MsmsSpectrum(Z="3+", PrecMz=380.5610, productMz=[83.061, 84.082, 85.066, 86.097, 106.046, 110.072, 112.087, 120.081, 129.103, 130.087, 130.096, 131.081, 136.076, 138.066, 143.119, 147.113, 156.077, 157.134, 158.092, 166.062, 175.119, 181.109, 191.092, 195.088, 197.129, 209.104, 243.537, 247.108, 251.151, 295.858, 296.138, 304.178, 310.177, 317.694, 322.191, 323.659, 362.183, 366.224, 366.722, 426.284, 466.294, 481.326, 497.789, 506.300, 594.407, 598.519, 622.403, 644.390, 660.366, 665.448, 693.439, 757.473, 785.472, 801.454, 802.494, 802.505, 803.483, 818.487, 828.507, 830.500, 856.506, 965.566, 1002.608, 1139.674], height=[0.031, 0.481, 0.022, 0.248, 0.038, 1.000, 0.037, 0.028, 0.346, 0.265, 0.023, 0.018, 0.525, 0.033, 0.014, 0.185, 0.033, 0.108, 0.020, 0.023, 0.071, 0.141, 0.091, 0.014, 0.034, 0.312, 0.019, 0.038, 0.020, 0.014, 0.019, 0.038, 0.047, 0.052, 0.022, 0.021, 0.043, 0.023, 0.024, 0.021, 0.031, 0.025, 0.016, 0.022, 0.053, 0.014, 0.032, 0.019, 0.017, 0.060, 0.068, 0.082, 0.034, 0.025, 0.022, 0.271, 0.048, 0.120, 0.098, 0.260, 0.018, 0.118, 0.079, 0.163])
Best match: HALGVRPVYK
Confidence: almost certain, 99%
Other possibilities: -
Modifications: none; Elemental formula: C53H86N16O12; Error: +0.1 ppm; Intensity explained: 78%; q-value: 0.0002; Source protein: Carbamoyl phosphate synthase large chain (carB, A0ABY3ZFN0); Protein's organism: Streptomyces rimosus; Residues the ladder does not order: G4-R6
Peak annotations:
84.082 immonium K-NH3
86.097 immonium L/I
110.072 immonium H
112.087 immonium R-NH3
129.103 y1-H2O
130.087 y1-NH3
136.076 immonium Y
147.113 y1
181.109 a2
191.092 b2-H2O
197.129 PV internal
209.104 b2
304.178 b3-H2O
310.177 y2
317.694 b6++
322.191 b3
366.224 b7++
426.284 LGVR internal
466.294 y8++
506.300 y4
801.454 y7-NH3
802.505 a8
818.487 y7
830.500 b8
1002.608 y9
1139.674 p

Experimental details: The origin of the sample is Streptomyces rimosus subsp. rimosus. Sample conditions: material: cells. Digestion protease: trypsin. Run on Q Exactive HF. Peaks come from MaxQuant's processed lists, in which most multiply charged fragments are given as 1+.